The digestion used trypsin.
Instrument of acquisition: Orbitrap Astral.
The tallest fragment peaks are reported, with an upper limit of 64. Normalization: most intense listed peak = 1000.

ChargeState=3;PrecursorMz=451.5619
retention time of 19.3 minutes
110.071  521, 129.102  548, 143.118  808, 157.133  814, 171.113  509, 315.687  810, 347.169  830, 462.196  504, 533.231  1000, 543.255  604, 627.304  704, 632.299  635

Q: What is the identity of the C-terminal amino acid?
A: The residue is arginine (R).

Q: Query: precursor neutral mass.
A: The expression (m/z − 1.00728) × 3 evaluates to 1351.664 Da.

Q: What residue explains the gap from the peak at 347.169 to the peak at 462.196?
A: A residue mass of 115.027, that of aspartate (D), matches the observed gap of 115.027.

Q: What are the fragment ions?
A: 110.071 is imm. H, 143.118 is a2, 171.113 is b2, 347.169 is y3, 462.196 is y4, 533.231 is y5, 627.304 is y11++, 632.299 is y6

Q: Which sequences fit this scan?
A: VAVHWQVADGDR
P(correct): 99%

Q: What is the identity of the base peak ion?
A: Ion: y5. m/z: 533.231. Corresponds to the last 5 residues (ADGDR), charge 1+.

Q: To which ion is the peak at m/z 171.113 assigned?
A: m/z 171.113 corresponds to b2, i.e. the first 2 residues (VA), charge 1+.

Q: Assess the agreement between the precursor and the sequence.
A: The error is +0.4 ppm, given a calculated m/z of 451.5617.